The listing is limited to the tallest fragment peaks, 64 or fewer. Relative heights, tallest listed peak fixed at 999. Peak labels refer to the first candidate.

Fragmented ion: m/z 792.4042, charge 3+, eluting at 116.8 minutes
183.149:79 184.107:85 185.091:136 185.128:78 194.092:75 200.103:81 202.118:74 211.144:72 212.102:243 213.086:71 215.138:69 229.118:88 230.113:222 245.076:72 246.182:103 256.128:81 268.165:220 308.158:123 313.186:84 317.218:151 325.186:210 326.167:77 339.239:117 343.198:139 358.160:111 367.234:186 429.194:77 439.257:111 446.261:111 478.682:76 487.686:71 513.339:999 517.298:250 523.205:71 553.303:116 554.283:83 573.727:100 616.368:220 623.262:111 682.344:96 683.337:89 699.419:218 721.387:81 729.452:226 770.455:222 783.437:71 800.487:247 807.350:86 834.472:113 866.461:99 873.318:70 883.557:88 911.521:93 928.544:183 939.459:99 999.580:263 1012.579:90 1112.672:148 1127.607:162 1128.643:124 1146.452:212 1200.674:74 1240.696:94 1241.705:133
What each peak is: y3 +GLK (317.218) | y8 (800.487) | y9 +Q (928.544) | y10 +A (999.580) | y11 +L (1112.672) | y9-NH3 (911.521) | b10-H2O (873.318) | b13-H2O (1146.452)
Proposed peptide: TGDDAGDGTTTATVLAQS[Formyl]IVGVGLK (outside chance, 35%)
Precursor neutral mass: 2374.191 Da

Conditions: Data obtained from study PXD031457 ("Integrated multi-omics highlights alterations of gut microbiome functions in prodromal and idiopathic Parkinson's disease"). Sample details: organism: human gut metagenome; material: feces. The proteins were cleaved with trypsin. Mass spectrometer used: Q Exactive HF.